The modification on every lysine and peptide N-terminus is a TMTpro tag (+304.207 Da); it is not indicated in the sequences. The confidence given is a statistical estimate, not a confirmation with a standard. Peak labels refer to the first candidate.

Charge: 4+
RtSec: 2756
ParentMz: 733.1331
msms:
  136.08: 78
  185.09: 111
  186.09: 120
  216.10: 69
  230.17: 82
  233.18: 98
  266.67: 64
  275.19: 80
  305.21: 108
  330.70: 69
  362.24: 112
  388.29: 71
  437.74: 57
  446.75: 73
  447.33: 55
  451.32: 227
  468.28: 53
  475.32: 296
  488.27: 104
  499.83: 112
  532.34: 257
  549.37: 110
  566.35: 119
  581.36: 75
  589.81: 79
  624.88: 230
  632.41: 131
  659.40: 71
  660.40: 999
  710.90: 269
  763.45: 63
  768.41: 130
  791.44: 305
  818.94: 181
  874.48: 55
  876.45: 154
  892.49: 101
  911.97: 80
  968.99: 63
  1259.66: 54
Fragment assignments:
660.40 → b4
791.44 → b5
475.32 → b2
710.90 → y7^2
532.34 → b3
624.88 → y5^2
451.32 → y1
818.94 → y9^2
876.45 → y10^2
632.41 → a4
768.41 → y8^2
186.09 → int. GQ
566.35 → y2
362.24 → b1
499.83 → y3^2
305.21 → cleaved tag
892.49 → b6
911.97 → y11^2
136.08 → Y immonium
581.36 → y4^2
216.10 → int. TN
968.99 → y12^2
763.45 → a5
874.48 → b6-H2O
447.33 → a2
Suggested sequence: GLGQMTTNADTDGDSYKDK - 0.99
Precursor mass error: +2.6 ppm
Protein match: Beta-adducin (Add2, Q9QYB8)
Protein's organism: Mus musculus
Precursor neutral mass: 2928.503 Da
Stretches of unproven order: G13-D14

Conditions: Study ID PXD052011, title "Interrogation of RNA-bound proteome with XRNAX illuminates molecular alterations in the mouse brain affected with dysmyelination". Species: Mus musculus. Experimental condition: material: whole brain. Proteolysis: trypsin. Recorded with HCD fragmentation (instrument: Q Exactive HF-X).